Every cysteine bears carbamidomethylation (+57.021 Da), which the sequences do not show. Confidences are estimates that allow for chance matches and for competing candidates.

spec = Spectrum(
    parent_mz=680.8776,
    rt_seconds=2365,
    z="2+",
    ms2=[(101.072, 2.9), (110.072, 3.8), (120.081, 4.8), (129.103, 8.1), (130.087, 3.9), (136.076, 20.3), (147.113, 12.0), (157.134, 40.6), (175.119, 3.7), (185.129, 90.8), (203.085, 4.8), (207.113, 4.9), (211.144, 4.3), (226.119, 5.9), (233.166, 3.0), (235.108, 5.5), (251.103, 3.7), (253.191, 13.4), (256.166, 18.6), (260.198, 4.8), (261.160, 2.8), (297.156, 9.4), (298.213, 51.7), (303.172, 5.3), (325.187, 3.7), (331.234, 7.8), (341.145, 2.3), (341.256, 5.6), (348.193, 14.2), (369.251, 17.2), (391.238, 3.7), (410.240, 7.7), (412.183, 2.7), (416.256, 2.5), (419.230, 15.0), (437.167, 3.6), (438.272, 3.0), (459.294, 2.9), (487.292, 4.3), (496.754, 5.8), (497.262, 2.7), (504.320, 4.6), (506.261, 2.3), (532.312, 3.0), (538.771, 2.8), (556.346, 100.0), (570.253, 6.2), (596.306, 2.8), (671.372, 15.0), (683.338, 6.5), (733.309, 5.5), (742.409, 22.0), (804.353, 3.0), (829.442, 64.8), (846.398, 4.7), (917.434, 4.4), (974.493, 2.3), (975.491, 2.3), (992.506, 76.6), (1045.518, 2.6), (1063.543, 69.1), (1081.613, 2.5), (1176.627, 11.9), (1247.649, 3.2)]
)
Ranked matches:
  LAIAYSADPQALK [secure]
Mass error: +0.6 ppm | Backbone bonds with an ion: 11 of 12 | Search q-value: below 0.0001 | Protein: Chaperone SurA (surA, Q7N8V5) | Position in protein: 215-227 | Observed mass: 1359.741 Da | Residues whose order the peaks leave open: L1-A2
Ions assigned:
  147.113 y1
  260.198 y2
  331.234 y3
  459.294 y4
  556.346 y5
  671.372 y6
  742.409 y7
  829.442 y8
  992.506 y9
  496.754 y9++
  1063.543 y10
  1176.627 y11
  185.129 b2
  298.213 b3
  369.251 b4
  532.312 b5
  129.103 y1-H2O
  130.087 y1-NH3
  974.493 y9-H2O
  157.134 a2
  341.256 a4
  504.320 a5
  207.113 internal AY-CO
  226.119 internal PQ
  235.108 internal AY
  251.103 internal YS
  256.166 internal AIA
  297.156 internal PQA
  341.145 internal DPQ
  348.193 internal IAY
  410.240 internal PQAL
  412.183 internal ADPQ
  419.230 internal AIAY
  437.167 internal YSAD
  101.072 Imm-Q
  136.076 Imm-Y
  497.262 y9++ isotope
  975.491 y9-H2O isotope

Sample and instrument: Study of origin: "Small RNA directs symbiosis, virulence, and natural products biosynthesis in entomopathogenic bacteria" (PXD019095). Taxonomy: Photorhabdus laumondii. Protease for the digest: trypsin. These spectra were measured on Q Exactive.